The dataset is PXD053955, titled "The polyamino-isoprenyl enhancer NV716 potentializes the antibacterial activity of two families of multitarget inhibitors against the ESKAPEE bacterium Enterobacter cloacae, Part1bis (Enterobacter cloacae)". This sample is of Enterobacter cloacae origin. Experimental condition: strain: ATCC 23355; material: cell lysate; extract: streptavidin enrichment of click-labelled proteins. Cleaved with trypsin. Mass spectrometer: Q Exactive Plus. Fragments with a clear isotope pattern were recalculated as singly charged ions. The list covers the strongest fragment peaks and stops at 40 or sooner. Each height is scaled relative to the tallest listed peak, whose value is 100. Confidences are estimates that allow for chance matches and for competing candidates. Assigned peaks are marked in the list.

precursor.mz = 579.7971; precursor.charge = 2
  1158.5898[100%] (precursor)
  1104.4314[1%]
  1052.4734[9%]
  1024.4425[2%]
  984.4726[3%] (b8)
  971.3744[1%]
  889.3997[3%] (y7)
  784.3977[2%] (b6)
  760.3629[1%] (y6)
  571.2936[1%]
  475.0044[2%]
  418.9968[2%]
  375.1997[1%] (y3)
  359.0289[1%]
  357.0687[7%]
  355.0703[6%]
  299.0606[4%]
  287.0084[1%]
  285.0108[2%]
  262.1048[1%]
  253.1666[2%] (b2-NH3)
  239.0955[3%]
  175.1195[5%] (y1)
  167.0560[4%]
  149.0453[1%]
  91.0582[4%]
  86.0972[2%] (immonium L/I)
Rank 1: LREQQEAER, probability 0.90
Chemical formula: C46H79N17O18; Calculated mass: 1157.5789 Da; Mass error: +0.6 ppm; Intensity explained: 69%